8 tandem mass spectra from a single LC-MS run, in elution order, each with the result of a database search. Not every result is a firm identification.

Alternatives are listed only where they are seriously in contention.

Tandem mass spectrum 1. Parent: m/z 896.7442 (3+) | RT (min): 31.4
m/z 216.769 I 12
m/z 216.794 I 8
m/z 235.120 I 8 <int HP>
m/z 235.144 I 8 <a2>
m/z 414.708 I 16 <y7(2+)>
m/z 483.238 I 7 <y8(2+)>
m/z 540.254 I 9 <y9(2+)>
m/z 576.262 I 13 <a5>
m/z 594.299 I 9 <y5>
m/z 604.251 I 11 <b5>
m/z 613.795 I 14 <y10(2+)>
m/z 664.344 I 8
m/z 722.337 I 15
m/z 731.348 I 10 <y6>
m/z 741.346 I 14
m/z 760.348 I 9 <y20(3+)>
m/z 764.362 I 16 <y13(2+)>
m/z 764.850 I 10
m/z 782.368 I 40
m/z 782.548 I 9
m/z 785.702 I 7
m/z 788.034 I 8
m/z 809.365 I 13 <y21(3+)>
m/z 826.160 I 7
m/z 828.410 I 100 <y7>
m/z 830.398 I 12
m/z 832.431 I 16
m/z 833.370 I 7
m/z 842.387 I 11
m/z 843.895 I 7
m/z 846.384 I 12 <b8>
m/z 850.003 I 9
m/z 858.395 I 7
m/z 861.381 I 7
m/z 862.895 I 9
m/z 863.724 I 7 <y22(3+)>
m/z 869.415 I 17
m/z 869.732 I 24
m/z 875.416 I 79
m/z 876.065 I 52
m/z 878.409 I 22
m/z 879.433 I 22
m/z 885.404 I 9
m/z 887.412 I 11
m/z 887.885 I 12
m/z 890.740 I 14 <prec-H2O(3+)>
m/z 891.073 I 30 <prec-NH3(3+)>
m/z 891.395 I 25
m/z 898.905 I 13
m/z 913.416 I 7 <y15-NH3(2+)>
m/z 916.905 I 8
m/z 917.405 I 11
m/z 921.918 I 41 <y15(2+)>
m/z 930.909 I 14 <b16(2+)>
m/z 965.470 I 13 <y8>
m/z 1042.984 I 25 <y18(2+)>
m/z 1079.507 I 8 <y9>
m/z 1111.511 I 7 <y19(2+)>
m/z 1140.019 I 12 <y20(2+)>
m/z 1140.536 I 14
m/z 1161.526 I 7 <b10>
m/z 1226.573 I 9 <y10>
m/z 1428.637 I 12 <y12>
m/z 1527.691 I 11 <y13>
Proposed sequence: VYM[Oxidation]GHGGKPW[Dioxidation]VSDFNHPHYQAGR
Estimated probability: 90%
Mods: oxidation on M3 and dioxidation on W10
Molecular formula: C120H166N36O34S
Explained intensity: 47%
Taxon: Mus musculus

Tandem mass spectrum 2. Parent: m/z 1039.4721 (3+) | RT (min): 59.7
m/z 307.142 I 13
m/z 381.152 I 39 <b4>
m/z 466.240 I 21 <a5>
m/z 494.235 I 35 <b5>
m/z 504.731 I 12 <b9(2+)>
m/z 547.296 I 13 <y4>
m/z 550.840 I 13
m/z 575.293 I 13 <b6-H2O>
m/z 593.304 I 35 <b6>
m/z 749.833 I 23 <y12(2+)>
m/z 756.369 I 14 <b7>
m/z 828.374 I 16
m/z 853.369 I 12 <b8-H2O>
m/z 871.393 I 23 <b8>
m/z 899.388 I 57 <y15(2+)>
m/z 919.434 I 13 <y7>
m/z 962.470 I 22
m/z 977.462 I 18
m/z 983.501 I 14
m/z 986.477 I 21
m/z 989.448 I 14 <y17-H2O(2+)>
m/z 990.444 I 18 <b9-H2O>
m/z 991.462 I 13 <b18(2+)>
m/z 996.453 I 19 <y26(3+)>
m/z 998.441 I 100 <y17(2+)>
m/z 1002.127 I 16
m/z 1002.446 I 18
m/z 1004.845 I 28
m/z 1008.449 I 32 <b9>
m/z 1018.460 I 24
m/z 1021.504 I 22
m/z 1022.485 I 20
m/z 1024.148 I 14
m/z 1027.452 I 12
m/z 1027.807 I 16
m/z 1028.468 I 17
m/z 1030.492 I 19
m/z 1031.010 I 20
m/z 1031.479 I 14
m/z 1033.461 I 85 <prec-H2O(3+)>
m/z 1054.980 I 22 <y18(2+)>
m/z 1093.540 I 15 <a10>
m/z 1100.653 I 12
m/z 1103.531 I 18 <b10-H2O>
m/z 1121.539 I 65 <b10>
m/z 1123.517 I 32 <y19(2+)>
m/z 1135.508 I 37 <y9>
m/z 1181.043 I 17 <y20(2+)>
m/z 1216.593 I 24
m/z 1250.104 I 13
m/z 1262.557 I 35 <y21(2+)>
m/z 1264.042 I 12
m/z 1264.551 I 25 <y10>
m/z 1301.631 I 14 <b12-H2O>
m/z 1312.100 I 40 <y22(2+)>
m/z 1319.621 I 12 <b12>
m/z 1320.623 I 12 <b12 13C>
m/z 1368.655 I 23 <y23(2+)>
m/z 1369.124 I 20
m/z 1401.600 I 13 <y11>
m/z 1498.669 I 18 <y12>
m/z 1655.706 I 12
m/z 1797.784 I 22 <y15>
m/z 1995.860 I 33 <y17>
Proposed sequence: EGGHIVYDHLPTPS[Formyl]SPHESENEEC[Carbamidomethyl]VRI
Estimated probability: 45%
Runners-up: EGGHIVYDHLPTPSS[Formyl]PHESENEEC[Carbamidomethyl]VRI [45%]; something else [10%]
Taxon: Mus musculus

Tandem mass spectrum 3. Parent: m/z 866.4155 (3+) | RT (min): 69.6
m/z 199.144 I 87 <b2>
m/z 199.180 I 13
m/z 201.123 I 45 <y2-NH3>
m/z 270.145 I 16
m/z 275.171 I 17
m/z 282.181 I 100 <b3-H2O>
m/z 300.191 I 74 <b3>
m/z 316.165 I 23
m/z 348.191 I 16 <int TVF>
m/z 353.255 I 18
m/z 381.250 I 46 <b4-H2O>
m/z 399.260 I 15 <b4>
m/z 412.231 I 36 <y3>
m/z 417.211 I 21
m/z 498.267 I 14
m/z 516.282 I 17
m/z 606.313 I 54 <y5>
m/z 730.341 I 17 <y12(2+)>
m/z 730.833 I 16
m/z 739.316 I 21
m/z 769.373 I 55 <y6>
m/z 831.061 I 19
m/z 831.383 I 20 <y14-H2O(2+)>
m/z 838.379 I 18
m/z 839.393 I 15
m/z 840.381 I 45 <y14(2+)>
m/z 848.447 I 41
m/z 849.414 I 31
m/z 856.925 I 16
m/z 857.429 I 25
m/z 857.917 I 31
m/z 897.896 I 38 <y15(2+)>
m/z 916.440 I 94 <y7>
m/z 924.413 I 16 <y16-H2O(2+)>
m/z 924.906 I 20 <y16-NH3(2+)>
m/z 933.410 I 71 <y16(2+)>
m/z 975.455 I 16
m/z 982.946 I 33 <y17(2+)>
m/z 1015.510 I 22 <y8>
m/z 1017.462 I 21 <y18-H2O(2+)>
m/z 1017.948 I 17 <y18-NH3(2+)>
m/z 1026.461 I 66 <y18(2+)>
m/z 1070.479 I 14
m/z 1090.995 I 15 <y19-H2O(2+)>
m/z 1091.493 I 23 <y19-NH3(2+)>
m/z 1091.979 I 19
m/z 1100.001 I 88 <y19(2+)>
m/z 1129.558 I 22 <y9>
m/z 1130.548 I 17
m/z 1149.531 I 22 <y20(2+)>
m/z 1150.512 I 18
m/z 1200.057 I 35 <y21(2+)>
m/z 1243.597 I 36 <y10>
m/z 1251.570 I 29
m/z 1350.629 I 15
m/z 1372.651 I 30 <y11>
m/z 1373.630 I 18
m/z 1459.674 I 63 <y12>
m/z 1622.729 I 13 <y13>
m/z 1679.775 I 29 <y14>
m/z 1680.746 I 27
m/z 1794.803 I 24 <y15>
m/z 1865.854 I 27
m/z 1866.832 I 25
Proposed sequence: VVTVFSVADGYSENNVFYGHH[Carbamidomethyl]AK
Estimated probability: 50%
Runners-up: VVTVFSVADGYSENNVFYGHHAK[Carbamidomethyl] [10%]; something else [40%]

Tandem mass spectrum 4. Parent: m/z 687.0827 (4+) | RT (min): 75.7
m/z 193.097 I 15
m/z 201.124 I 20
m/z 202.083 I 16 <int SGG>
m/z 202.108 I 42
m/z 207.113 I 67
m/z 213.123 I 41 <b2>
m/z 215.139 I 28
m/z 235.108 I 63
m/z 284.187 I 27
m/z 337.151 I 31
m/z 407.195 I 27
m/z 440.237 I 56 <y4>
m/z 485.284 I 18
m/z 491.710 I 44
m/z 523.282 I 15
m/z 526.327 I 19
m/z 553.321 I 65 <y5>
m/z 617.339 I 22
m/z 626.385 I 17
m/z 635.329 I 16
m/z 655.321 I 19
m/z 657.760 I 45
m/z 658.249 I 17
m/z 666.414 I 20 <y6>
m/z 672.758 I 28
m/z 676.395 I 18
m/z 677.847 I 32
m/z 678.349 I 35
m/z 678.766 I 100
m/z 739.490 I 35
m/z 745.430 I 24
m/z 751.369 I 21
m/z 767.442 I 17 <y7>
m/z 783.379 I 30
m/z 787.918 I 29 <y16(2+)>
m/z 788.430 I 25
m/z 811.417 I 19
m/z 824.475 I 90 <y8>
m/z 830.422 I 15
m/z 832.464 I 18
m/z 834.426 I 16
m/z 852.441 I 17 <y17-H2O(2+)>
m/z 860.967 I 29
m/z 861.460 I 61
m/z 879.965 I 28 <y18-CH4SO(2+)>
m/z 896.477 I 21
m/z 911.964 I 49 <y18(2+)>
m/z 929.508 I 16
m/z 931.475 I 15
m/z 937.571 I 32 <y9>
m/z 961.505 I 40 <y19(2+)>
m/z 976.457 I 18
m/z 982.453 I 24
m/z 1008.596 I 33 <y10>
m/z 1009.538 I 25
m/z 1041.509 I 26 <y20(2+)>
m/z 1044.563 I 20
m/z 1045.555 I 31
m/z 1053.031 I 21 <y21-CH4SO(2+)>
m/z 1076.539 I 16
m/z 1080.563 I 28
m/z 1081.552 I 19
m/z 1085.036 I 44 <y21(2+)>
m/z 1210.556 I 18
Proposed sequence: [Acetyl]-AVSGGYSC[Carbamidomethyl]VTM[Oxidation]GGDHSLAIGTIIGHAR
Estimated probability: 70%
Runners-up: something else [30%]

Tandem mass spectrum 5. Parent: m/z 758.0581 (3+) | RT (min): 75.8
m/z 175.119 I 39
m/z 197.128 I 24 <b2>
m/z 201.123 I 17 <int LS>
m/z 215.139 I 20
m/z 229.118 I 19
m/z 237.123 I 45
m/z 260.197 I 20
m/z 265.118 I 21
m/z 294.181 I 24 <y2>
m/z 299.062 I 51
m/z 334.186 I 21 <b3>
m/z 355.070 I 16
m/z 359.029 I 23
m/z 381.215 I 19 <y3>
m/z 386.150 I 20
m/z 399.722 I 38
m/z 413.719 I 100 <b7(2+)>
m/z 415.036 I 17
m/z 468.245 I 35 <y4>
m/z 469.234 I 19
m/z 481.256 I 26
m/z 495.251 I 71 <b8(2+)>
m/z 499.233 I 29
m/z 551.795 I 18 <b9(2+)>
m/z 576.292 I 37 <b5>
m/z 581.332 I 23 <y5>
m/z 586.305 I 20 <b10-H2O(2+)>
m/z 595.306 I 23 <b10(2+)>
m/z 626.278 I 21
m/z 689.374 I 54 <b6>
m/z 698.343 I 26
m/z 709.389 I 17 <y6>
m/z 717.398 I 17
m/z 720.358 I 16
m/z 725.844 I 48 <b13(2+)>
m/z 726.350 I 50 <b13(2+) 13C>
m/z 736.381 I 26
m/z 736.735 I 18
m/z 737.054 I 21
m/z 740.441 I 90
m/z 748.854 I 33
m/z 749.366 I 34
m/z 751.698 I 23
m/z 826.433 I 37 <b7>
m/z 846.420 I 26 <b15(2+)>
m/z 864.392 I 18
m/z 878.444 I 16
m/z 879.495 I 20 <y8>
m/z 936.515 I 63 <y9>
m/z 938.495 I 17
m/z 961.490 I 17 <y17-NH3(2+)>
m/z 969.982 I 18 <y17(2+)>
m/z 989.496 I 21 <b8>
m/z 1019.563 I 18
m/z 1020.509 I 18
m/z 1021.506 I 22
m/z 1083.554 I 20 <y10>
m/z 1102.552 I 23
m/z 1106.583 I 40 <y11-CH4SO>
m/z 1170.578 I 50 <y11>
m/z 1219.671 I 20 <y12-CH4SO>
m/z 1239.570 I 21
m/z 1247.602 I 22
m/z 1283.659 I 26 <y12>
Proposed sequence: [Delta:H(2)C(2)]-LGHNQLHYLSM[Oxidation]GGLQISSFK
Estimated probability: 80%
Runners-up: something else [20%]

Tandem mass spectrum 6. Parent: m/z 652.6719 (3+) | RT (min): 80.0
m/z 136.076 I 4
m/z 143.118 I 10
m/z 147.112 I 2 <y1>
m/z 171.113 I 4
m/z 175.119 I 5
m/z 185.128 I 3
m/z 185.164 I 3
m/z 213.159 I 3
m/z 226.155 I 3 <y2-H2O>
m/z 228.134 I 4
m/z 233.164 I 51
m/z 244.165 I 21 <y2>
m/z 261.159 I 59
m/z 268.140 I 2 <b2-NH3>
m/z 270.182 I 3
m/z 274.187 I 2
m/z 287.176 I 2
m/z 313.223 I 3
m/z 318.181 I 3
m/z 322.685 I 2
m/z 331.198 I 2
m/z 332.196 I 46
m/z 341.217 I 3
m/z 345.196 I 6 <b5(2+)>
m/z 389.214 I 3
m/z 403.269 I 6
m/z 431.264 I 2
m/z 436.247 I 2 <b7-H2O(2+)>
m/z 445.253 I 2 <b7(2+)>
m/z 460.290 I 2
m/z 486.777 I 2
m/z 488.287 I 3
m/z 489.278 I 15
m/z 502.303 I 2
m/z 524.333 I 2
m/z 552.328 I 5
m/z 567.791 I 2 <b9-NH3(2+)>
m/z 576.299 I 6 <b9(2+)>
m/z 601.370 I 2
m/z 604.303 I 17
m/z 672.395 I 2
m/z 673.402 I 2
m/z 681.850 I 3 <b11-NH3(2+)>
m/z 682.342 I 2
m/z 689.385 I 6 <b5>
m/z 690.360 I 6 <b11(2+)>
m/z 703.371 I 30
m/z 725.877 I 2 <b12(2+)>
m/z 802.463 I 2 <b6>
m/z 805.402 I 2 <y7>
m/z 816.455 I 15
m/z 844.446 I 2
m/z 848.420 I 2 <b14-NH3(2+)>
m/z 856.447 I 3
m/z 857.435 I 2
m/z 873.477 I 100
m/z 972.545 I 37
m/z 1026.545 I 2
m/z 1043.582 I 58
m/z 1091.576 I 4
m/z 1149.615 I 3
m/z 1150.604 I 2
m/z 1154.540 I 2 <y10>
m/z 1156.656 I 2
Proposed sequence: QRPIH[Carbamidomethyl]LSFDIDAFDPK
Estimated probability: 15%
Runners-up: [Carbamidomethyl]-QRPIHLSFDIDAFDPK [10%]; something else [75%]

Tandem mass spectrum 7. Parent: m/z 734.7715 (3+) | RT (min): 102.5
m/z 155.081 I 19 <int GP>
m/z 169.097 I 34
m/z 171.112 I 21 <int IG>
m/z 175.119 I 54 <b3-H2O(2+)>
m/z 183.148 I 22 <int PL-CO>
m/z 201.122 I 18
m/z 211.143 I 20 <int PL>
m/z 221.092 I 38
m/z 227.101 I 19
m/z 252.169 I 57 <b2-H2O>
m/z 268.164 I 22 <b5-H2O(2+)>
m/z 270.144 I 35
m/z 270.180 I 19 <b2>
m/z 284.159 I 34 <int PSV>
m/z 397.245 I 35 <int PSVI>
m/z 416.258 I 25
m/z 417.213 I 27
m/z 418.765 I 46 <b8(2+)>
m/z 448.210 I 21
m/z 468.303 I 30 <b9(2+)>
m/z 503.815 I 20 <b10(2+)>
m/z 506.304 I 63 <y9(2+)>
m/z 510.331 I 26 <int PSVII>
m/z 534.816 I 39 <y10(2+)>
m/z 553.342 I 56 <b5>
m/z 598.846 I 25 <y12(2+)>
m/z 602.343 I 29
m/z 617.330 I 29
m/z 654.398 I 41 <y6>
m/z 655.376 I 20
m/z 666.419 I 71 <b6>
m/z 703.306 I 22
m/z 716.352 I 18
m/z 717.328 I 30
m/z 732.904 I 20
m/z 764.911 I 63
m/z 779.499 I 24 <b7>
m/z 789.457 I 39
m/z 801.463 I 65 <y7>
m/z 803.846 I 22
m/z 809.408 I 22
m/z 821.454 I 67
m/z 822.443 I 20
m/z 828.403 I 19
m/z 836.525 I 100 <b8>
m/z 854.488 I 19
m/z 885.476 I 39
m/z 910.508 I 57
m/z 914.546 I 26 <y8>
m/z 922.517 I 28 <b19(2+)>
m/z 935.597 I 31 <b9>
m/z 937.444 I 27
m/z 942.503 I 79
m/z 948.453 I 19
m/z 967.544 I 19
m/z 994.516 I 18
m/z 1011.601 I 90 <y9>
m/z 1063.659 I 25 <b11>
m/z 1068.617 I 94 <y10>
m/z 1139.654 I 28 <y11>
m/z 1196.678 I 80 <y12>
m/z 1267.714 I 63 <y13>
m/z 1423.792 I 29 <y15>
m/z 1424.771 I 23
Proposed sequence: [Formyl]-LKPSVIIGVAGAGPLFTHGVIK
Estimated probability: 80%
Runners-up: something else [20%]

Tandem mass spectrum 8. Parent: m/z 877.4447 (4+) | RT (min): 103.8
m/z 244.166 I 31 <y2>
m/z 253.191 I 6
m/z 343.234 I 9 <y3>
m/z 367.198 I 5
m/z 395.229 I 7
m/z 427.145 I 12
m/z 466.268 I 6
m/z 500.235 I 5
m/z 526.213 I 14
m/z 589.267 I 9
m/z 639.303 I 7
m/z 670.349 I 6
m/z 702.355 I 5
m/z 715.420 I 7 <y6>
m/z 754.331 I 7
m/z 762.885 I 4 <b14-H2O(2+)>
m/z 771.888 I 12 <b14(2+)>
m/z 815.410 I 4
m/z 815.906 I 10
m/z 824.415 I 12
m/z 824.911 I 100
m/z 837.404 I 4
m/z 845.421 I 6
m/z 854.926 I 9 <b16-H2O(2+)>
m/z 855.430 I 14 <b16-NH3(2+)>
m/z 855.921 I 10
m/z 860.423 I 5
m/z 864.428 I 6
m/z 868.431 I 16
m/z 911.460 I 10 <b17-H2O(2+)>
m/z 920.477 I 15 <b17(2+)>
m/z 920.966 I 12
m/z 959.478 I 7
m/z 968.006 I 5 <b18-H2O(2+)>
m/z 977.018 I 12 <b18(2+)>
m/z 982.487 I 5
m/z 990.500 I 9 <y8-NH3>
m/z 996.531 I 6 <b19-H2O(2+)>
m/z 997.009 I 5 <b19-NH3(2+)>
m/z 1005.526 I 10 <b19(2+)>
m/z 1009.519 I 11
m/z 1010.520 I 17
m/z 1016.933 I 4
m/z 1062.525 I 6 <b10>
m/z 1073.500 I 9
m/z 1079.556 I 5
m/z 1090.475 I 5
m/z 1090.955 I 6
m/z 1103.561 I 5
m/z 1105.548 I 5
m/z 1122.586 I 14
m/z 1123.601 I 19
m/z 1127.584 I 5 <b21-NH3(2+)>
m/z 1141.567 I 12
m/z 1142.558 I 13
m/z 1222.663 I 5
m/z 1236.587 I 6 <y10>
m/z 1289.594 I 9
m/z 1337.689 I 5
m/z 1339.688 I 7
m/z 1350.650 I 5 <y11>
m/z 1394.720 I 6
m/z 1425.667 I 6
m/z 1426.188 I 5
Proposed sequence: HPQELLASADFHPVPSIIGFNNDEYGW[Oxidation]IVPK
Estimated probability: 35%
Runners-up: something else [65%]

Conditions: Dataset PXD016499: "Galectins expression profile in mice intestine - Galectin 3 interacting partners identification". Taxon: Mus musculus. Recorded for this sample: strain: C57BL/6; material: jejunum enterocytes. enzyme=trypsin. Tandem mass spectra were obtained by HCD.